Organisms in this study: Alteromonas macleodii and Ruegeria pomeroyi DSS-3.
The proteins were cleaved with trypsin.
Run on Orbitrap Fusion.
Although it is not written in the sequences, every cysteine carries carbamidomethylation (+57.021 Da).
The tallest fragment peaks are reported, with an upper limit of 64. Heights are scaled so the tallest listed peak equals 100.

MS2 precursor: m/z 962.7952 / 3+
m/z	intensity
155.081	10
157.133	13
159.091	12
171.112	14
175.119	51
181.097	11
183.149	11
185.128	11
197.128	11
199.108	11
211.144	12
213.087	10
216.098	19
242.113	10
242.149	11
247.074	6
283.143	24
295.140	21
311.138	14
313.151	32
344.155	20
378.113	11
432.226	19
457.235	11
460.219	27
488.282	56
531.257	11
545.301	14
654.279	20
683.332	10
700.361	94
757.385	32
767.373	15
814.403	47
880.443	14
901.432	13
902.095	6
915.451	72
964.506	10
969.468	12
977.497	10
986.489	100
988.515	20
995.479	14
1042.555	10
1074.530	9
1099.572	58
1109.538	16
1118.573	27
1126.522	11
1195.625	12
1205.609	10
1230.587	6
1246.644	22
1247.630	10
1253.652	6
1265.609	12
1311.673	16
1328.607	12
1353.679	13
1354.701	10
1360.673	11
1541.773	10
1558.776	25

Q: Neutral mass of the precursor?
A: By the relation M = (m/z − 1.00728) × 3, M is 2885.364 Da.

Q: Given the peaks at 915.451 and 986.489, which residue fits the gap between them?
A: They sit 71.038 apart, and that matches alanine (A) (residue mass 71.037).

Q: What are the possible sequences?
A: YFSQQIIDMMAPTNFLATNPDALER, near certain

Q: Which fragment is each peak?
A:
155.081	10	?
157.133	13	int. LA-CO
159.091	12	?
171.112	14	int. PT-CO
175.119	51	y1
181.097	11	int. PT-H2O
183.149	11	?
185.128	11	int. LA
197.128	11	?
199.108	11	int. PT
211.144	12	?
213.087	10	int. PD
216.098	19	int. SQ
242.113	10	?
242.149	11	int. QI
247.074	6	int. DM
283.143	24	a2
295.140	21	int. PTN-H2O
311.138	14	b2
313.151	32	int. PTN
344.155	20	int. SQQ
378.113	11	int. DMM
432.226	19	?
457.235	11	?
460.219	27	int. PTNF
488.282	56	y4
531.257	11	?
545.301	14	?
654.279	20	?
683.332	10	y6-NH3
700.361	94	y6
757.385	32	?
767.373	15	b6
814.403	47	y7
880.443	14	?
901.432	13	?
902.095	6	?
915.451	72	y8
964.506	10	?
969.468	12	y9-NH3
977.497	10	?
986.489	100	y9
988.515	20	?
995.479	14	b8
1042.555	10	?
1074.530	9	?
1099.572	58	y10
1109.538	16	?
1118.573	27	?
1126.522	11	b9
1195.625	12	?
1205.609	10	?
1230.587	6	?
1246.644	22	y11
1247.630	10	?
1253.652	6	?
1265.609	12	?
1311.673	16	?
1328.607	12	b11
1353.679	13	?
1354.701	10	?
1360.673	11	y12
1541.773	10	?
1558.776	25	y14

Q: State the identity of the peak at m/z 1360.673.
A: What appears at m/z 1360.673 is y12, namely the last 12 residues (NFLATNPDALER), charge 1+.

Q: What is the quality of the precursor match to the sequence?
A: Calculated m/z: 962.7982; error: -3.1 ppm.

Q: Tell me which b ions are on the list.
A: b2, b6, b8, b9 and b11.